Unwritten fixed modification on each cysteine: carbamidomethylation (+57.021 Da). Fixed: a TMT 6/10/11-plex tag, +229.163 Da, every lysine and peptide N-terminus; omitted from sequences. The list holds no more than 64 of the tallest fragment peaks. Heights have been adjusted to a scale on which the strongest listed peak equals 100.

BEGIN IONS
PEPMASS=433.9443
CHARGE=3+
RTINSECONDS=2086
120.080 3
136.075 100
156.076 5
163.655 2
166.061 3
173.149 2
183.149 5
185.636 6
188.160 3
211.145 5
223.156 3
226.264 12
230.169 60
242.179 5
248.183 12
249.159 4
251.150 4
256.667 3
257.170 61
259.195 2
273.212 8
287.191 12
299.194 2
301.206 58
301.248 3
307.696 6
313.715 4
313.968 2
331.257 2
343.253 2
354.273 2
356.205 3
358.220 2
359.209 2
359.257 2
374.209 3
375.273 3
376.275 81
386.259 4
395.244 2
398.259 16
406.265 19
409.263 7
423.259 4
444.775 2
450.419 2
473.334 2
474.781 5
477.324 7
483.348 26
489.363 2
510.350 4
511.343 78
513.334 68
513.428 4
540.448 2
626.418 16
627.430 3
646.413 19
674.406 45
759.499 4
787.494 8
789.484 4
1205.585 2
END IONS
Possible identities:
1. APIYLHK | 99%
Formula: C57[13C]8H104N12[15N]2O13; Calculated mass: 1298.8116 Da; Share of listed intensity explained: 79%; Cleavages seen: 6 of 6; From protein: Transcription initiation factor TFIID subunit 1 (TAF1, P21675); Protein positions: 771-777; Taxon: Homo sapiens
Peak labels:
136.075 Y immonium
183.149 internal-PI-28
211.145 internal-PI
223.156 internal-LH-28
230.169 whole tag
251.150 internal-LH
257.170 y2^2
273.212 a1
301.206 b1
313.715 y3^2
374.209 internal-PIY
376.275 y1
395.244 y4^2
398.259 b2
483.348 a3
511.343 b3
513.334 y2
626.418 y3
646.413 a4
674.406 b4
759.499 a5
787.494 b5
789.484 y4

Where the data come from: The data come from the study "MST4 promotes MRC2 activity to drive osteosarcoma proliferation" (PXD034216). Sample from Homo sapiens. Experimental condition: strain: SaOS-2; material: osteosarcoma cells; tmt mix: MST4 overexpression and empty vector control, three replicates each. The sample was digested using trypsin. MS instrument: Orbitrap Fusion | fragmentation: HCD.